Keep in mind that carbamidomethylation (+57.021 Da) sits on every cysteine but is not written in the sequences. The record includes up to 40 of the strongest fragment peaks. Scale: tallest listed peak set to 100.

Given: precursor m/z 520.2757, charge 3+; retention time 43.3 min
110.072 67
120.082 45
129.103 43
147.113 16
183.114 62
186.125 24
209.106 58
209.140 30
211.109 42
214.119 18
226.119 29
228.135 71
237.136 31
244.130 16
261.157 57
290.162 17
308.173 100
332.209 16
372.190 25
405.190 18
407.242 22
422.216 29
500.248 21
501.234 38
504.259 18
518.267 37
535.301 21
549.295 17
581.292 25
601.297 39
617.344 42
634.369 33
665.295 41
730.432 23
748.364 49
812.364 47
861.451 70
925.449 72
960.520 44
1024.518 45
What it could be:
- LNVAHVLFM[Oxidation]QENK 0.99
PTMs: oxidation on M9; Molecular formula: C69H111N19O20S; Explained intensity: 87%; Neutral mass: 1557.805 Da
Annotation: immonium H = 110.072; immonium F = 120.082; y1-H2O = 129.103; y1 = 147.113; int. NV-CO = 186.125; int. AH = 209.106; int. HV-CO = 209.140; b2-NH3 = 211.109; int. NV = 214.119; b2 = 228.135; int. HV = 237.136; y2-NH3 = 244.130; y2 = 261.157; int. VAH = 308.173; y3-H2O = 372.190; int. VAHV = 407.242; int. NVAH = 422.216; y4-H2O = 500.248; y4-NH3 = 501.234; b5 = 535.301; y9-CH4SO 2+ = 549.295; y9 2+ = 581.292; y5-CH4SO = 601.297; b6-NH3 = 617.344; b6 = 634.369; y5 = 665.295; b7-NH3 = 730.432; y6-CH4SO = 748.364; y6 = 812.364; y7-CH4SO = 861.451; y7 = 925.449; y8-CH4SO = 960.520; y8 = 1024.518

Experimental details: The material is from Homo sapiens. The protein sample was treated with trypsin for digestion. Ions fragmented via HCD.